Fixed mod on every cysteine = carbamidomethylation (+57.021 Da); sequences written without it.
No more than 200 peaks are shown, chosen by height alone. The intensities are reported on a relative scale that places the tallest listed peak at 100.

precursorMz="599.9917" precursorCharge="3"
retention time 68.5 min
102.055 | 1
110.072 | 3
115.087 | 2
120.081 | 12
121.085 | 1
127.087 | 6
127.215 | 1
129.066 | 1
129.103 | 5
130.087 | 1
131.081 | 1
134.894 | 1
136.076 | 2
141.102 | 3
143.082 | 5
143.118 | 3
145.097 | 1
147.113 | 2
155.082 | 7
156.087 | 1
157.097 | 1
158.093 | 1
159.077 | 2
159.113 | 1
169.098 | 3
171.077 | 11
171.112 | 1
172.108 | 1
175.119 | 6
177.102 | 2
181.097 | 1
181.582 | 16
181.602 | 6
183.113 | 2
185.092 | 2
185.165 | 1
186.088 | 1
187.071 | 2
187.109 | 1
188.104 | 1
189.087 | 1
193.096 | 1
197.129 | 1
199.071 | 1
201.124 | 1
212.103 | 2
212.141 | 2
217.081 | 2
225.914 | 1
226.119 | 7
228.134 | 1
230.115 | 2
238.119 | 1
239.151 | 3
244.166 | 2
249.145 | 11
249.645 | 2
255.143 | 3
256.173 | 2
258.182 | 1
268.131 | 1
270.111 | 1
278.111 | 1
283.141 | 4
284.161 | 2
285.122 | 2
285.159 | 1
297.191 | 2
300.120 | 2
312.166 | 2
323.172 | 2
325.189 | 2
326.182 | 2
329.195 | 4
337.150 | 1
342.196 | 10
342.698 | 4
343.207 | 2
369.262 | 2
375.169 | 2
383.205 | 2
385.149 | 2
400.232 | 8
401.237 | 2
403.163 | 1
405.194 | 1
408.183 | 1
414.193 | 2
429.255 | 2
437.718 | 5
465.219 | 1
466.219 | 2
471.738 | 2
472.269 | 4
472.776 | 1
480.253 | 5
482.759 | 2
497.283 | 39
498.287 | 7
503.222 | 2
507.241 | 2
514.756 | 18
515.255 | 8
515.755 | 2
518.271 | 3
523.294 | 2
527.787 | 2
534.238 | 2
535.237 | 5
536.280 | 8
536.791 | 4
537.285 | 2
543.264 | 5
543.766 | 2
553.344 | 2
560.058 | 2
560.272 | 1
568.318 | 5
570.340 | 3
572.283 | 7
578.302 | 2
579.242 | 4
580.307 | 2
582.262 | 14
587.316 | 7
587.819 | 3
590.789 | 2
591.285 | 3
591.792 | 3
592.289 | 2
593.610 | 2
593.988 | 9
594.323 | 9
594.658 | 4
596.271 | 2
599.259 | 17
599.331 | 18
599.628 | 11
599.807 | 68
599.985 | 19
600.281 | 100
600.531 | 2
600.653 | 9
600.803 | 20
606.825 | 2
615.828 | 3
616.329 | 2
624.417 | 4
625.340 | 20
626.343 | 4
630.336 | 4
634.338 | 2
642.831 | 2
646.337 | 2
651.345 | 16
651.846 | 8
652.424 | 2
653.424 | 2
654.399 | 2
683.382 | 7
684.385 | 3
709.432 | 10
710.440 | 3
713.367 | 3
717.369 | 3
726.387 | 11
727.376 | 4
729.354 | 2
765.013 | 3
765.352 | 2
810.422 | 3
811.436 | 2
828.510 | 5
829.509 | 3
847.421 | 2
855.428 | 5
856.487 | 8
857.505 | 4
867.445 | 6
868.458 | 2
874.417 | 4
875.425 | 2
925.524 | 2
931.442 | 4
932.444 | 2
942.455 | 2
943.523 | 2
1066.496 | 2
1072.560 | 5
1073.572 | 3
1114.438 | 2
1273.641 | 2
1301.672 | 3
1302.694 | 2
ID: VRLPSVGFSETGAPGPAR
Reliability: confident
Modifications: none
Elemental formula: C79H128N24O24
Monoisotopic mass: 1796.9533 Da
Bond coverage: 14 of 17
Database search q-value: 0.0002
Protein match: Periaxin (PRX, Q9BXM0)
Species: Homo sapiens
Peak identities: 102.055 (Imm-E), 120.081 (b2-NH3^2), 127.087 (internal PG-CO), 129.066 (internal GA), 129.103 (internal VG-CO), 131.081 (internal TG-CO), 141.102 (internal AP-CO), 155.082 (internal PG), 156.087 (internal PG 13C), 157.097 (internal VG), 158.093 (y1-NH3), 159.077 (internal TG), 159.113 (internal SV-CO), 169.098 (internal AP), 172.108 (y3^2), 175.119 (y1), 185.092 (internal PS), 187.109 (internal SV), 189.087 (internal SE-CO), 199.071 (internal SE-H2O), 212.103 (internal TGA-H2O), 217.081 (internal SE), 226.119 (internal GAP), 230.115 (internal TGA), 239.151 (b2-NH3), 249.145 (y5^2), 249.645 (y5^2 13C), 256.173 (b2), 283.141 (internal GAPG), 284.161 (internal PSV), 323.172 (internal APGP), 326.182 (y3-NH3), 343.207 (y3), 369.262 (b3), 383.205 (y4-NH3), 400.232 (y4), 401.237 (y4 13C), 471.738 (y10^2), 472.269 (b9^2), 480.253 (y5-NH3), 497.283 (y5), 498.287 (y5 13C), 527.787 (b10-H2O^2), 536.791 (b10^2), 553.344 (b5), 568.318 (y6), 578.302 (b11-H2O^2), 587.316 (b11^2), 587.819 (b11^2 13C), 593.988 (precursor-H2O^3), 594.323 (precursor-H2O^3 13C), 594.658 (precursor-H2O^3 13C2), 606.825 (b12-H2O^2), 615.828 (b12^2), 616.329 (b12^2 13C), 624.417 (a6), 625.340 (y7), 626.343 (y7 13C), 642.831 (b13-NH3^2), 651.345 (b13^2), 651.846 (b13^2 13C), 652.424 (b6), 653.424 (b6 13C), 709.432 (b7), 710.440 (b7 13C), 726.387 (y8), 828.510 (a8), 829.509 (a8 13C), 855.428 (y9), 856.487 (b8), 925.524 (b9-H2O), 942.455 (y10), 943.523 (b9), 1072.560 (b10), 1073.572 (b10 13C), 1301.672 (b13)

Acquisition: Taxonomy: Homo sapiens. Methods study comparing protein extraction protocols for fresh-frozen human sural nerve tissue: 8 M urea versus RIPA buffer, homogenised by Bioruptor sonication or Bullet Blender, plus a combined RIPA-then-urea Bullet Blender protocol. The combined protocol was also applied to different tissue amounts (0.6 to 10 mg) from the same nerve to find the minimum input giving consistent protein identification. The sample: material: sural nerve tissue, fresh frozen; extract: 8 M urea, Bioruptor sonication. The peptides result from digestion with trypsin. Fragmentation by HCD; spectra measured on Orbitrap Eclipse.